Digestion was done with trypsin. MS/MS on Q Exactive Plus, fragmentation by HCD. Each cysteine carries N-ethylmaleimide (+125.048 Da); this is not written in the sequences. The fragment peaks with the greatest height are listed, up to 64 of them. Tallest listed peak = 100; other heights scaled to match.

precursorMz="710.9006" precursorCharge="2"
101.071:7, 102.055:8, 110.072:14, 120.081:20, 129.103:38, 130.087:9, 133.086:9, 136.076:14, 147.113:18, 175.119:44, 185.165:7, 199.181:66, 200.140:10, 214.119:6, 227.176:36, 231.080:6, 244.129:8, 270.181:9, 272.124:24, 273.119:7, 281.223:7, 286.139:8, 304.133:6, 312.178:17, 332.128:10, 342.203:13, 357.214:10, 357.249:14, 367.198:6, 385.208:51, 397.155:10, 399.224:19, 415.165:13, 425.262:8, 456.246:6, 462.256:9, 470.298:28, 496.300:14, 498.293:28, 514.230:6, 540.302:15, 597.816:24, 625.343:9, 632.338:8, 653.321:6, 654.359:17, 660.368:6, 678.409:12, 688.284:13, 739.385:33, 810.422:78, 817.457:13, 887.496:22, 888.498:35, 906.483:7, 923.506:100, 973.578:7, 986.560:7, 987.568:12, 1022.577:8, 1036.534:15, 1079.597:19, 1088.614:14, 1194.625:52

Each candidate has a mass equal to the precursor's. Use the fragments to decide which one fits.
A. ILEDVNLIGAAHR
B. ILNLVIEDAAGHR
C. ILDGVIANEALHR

Choice C (ILDGVIANEALHR). Series b and y, matched ions: 6 for A, 6 for B and 19 for C.

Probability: 99%
Peak labels:
m/z 102.055: imm E
m/z 110.072: imm H
m/z 175.119: y(1)
m/z 199.181: a(2)
m/z 227.176: b(2)
m/z 270.181: int GVI
m/z 272.124: int DGV
m/z 286.139: int LDG
m/z 312.178: y(2)
m/z 342.203: b(3)
m/z 385.208: int LDGV
m/z 399.224: b(4)
m/z 425.262: y(3)
m/z 462.256: y(8)++
m/z 470.298: a(5)
m/z 496.300: y(4)
m/z 498.293: b(5)
m/z 540.302: y(10)++
m/z 597.816: y(11)++
m/z 625.343: y(5)
m/z 654.359: y(12)++
m/z 739.385: y(6)
m/z 810.422: y(7)
m/z 906.483: y(8)-NH3
m/z 923.506: y(8)
m/z 1022.577: y(9)
m/z 1079.597: y(10)
m/z 1194.625: y(11)